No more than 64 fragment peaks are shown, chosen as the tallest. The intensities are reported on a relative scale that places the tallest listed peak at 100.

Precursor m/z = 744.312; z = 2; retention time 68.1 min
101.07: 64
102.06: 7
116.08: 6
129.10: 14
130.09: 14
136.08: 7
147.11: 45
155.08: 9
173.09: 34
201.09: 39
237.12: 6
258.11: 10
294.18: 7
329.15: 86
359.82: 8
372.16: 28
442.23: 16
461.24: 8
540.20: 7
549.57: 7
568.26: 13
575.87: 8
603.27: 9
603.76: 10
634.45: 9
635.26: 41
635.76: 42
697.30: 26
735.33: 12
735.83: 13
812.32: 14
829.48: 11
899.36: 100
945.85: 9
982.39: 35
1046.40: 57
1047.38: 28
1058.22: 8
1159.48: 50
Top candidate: AEQLM[+15.9949]SDENC[+57.0215]FK
Match confidence: confident
Other possibilities: none close
Molecular formula: C60H94N16O24S2
Cleavages seen: 9 of 11
Protein match: Paired amphipathic helix protein Sin3a (SIN3A, Q96ST3)
Observed mass: 1486.609 Da
Fragment ions: 899.36 [y(7)], 329.15 [b(3)], 101.07 [immonium Q], 1046.40 [y(8)], 1159.48 [y(9)], 147.11 [y(1)], 635.76 [y(10)-NH3²⁺], 635.26 [y(10)-H2O²⁺], 201.09 [b(2)], 982.39 [y(8)-CH4SO], 173.09 [a(2)], 697.30 [y(5)], 442.23 [b(4)], 812.32 [y(6)], 129.10 [y(1)-H2O], 130.09 [y(1)-NH3], 568.26 [y(4)], 258.11 [internal EQ], 294.18 [y(2)], 102.06 [immonium E]

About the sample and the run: organism=Homo sapiens. The sample: material: colorectal tissue, microdissected cells (FFPE); clinical group: adenoma. The enzyme used for digestion was trypsin. Fragmentation technique: HCD.